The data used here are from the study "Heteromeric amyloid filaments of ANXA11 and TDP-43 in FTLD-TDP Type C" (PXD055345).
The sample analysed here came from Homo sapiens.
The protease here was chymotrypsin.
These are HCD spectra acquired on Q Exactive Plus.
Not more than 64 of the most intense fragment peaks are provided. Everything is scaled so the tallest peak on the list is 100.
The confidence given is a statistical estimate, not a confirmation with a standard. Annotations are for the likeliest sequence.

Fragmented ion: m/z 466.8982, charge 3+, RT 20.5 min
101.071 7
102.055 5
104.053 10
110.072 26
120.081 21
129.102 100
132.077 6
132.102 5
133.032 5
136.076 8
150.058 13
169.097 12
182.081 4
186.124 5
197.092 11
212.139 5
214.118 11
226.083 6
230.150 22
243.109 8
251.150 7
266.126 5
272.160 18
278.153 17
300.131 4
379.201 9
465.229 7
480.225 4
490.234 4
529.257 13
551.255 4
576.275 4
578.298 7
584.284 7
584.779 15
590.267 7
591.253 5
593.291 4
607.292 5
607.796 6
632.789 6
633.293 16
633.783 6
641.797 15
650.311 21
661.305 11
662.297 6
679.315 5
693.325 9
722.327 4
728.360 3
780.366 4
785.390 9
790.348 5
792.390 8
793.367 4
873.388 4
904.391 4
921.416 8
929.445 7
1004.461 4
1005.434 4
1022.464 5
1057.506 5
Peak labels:
150.058  y1 +M
278.153  y2 +K
379.201  y3 +T
578.298  y5 +AQ
693.325  y6 +D
792.390  y7 +V
929.445  y8 +H
465.229  y8^2+
1057.506  y10 +GA
529.257  y10^2+
593.291  y11^2+ +Q
650.311  y12^2+ +N
214.118  b2 +VN
607.292  b6
490.234  y4-NH3
584.284  y11-H2O^2+
584.779  y11-NH3^2+
641.797  y12-NH3^2+
197.092  b2-NH3
590.267  b6-NH3
186.124  a2
266.126  int(GAH)
300.131  int(NQG)
101.071  imm. Q
104.053  imm. M
110.072  imm. H
Matches:
* VNQGAHVDAQTKM [99%]
Modified residues: none; Elemental formula: C57H95N19O20S; Calculated monoisotopic mass: 1397.6721 Da; Matched intensity: 41%; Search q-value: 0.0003; Species: Homo sapiens; Peptide ends: one end was not made by the enzyme; Residues the ladder does not order: G4-A5, A9-Q10